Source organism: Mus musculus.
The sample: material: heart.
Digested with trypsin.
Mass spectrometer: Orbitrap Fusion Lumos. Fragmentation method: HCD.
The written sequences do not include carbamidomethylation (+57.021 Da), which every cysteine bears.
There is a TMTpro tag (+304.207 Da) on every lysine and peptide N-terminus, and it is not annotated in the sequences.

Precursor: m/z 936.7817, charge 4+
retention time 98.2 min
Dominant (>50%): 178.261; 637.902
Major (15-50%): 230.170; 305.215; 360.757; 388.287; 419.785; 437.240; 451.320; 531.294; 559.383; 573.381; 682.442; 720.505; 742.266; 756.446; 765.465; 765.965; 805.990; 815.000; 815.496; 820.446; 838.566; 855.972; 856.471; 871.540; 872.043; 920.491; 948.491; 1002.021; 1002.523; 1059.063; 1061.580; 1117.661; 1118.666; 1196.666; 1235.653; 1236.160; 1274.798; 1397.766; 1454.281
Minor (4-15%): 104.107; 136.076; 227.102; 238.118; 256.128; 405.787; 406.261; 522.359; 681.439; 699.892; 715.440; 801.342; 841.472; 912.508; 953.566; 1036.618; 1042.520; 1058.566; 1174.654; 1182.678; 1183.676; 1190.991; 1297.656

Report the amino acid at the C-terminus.
Residue: lysine (K).

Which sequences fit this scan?
TKPPLEPGTVLYEAELSQFAEDIRK
Reliability: 0.99

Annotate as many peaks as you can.
y(1) +K at 451.320 | y(3) +IR at 720.505 | y(3)^2 at 360.757 | y(7) at 1182.678 | y(9) +SQ at 1397.766 | y(11)^2 +EL at 820.446 | y(12)^2 +A at 855.972 | y(13)^2 +E at 920.491 | y(14)^2 +Y at 1002.021 | y(15)^2 +L at 1058.566 | y(19)^2 at 1235.653 | b(1) +T at 406.261 | b(2) +K at 838.566 | b(2)^2 at 419.785 | b(5)^2 +PPL at 573.381 | b(6) +E at 1274.798 | b(6)^2 at 637.902 | b(9)^2 +PGT at 765.465 | b(10)^2 +V at 815.000 | b(11)^2 +L at 871.540 | b(10)-H2O^2 at 805.990 | int(EP) at 227.102 | int(PGT-H2O) at 238.118 | int(PGT) at 256.128 | int(PPLE) at 437.240 | immonium Y at 136.076 | cleaved tag at 305.215 | b(10)^2 M+1 at 815.496 | y(12)^2 M+1 at 856.471 | b(11)^2 M+1 at 872.043 | y(14)^2 M+1 at 1002.523 | y(15)^2 M+1 at 1059.063 | y(7) M+1 at 1183.676 | y(19)^2 M+1 at 1236.160

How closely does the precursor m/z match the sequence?
Theoretical m/z = 936.7815, thus error = +0.3 ppm.